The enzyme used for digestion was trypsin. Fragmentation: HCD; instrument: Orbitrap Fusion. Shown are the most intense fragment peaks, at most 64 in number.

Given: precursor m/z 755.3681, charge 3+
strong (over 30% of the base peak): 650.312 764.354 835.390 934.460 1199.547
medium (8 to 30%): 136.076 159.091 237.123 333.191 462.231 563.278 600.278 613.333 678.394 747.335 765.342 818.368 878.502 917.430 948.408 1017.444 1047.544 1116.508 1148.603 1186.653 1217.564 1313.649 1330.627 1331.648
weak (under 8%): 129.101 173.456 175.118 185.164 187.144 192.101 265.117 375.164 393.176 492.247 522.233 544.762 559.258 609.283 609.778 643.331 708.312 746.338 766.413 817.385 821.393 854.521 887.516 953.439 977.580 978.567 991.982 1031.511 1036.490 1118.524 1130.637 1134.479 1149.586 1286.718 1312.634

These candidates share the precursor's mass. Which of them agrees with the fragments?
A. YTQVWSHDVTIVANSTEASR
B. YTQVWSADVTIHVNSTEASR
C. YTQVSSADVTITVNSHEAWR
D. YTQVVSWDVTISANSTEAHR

Answer: A, YTQVWSHDVTIVANSTEASR. Series b and y, matched ions: 18 for A, 10 for B, 5 for C and 5 for D.

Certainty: confident
Fragment matches: 136.076 Imm-Y, 159.091 Imm-W, 175.118 y1, 237.123 a2, 265.117 b2, 333.191 y3, 375.164 b3-H2O, 393.176 b3, 462.231 y4, 492.247 b4, 563.278 y5, 600.278 b10-H2O²⁺, 609.283 b10²⁺, 650.312 y6, 746.338 y7-H2O, 747.335 b6-H2O, 764.354 y7, 817.385 y8-H2O, 818.368 y8-NH3, 835.390 y8, 917.430 y9-NH3, 934.460 y9, 991.982 y18-NH3²⁺, 1017.444 b8, 1036.490 b19-H2O²⁺, 1047.544 y10, 1116.508 b9, 1148.603 y11, 1199.547 b10-H2O, 1217.564 b10, 1312.634 b11-H2O, 1313.649 b11-H2O iso1, 1330.627 b11